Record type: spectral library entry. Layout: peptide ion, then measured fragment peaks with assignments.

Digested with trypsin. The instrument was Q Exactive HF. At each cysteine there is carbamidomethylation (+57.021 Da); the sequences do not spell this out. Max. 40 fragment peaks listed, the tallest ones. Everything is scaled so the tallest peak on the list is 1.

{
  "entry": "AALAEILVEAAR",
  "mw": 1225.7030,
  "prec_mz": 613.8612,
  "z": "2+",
  "moz": [143.117, 147.112, 157.133, 171.112, 173.128, 175.118, 183.148, 185.128, 185.164, 187.143, 199.179, 200.139, 201.123, 211.143, 213.159, 215.138, 229.117, 242.149, 256.164, 327.201, 446.234, 456.244, 545.303, 658.379, 771.475, 856.522, 900.511, 971.550],
  "int": [0.170, 0.149, 0.396, 0.135, 0.318, 0.600, 0.060, 0.448, 0.169, 0.221, 0.354, 0.166, 0.405, 0.225, 0.127, 0.353, 0.071, 0.065, 0.399, 0.119, 0.141, 0.060, 0.491, 1.000, 0.601, 0.118, 0.768, 0.635],
  "assignment": ["", "", "int(AL-CO)", "", "", "y1+", "", "int(AL)", "int(LV-CO)", "", "", "", "int(VE-CO)", "", "int(LV)", "", "int(VE)", "", "b3+", "b4+", "y4+", "b5+", "y5+", "y6+", "y7+", "", "y8+", "y9+"]
}
Posterior probability: 0.99